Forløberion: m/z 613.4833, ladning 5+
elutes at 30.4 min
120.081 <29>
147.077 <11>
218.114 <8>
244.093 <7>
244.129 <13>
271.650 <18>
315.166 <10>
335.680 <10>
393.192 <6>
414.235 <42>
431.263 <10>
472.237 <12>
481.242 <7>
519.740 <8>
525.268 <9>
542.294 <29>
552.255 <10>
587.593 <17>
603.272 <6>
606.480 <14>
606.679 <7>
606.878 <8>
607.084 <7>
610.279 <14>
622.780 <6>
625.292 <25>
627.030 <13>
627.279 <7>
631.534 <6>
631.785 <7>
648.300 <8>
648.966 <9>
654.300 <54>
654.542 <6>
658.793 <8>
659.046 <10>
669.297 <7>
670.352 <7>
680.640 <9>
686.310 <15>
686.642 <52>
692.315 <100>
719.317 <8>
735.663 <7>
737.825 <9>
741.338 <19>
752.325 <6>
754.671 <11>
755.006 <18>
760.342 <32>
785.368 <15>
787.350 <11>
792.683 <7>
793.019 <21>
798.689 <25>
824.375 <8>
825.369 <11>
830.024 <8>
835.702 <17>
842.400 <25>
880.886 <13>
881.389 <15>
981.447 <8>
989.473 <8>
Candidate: KDAVQQDGFNSLNTAHATENHGTGNHTAQ (confident, 99%)
Mods: none | Molecular formula: C125H191N43O48 | Share of listed intensity explained: 56% | Source protein: Serine/threonine-protein phosphatase 2B catalytic subunit beta isoform (PPP3CB, P16298) | Residues: 496-524
Fragment matches: y_1+ at 147.08, y_2+ at 218.11, y_6+ at 627.28, y_13++ at 669.30, y_14++ at 737.83, y_17++ at 880.89, y_17+++ at 587.59, y_18+++ at 625.29, y_19+++ at 654.30, y_20+++ at 692.32, y_21+++ at 741.34, y_23+++ at 798.69, b_2+ at 244.13, b_3+ at 315.17, b_4+ at 414.24, b_5+ at 542.29, b_5++ at 271.65, b_6+ at 670.35, b_6++ at 335.68, b_7++ at 393.19, b_8+ at 842.40, b_9+ at 989.47, b_10++ at 552.26, b_5-NH3+ at 525.27, b_8-NH3+ at 825.37, internal QD at 244.09, immonium F at 120.08, y_17++ 13C at 881.39

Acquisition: The specimen is from Homo sapiens. For these spectra the fragmentation method was HCD.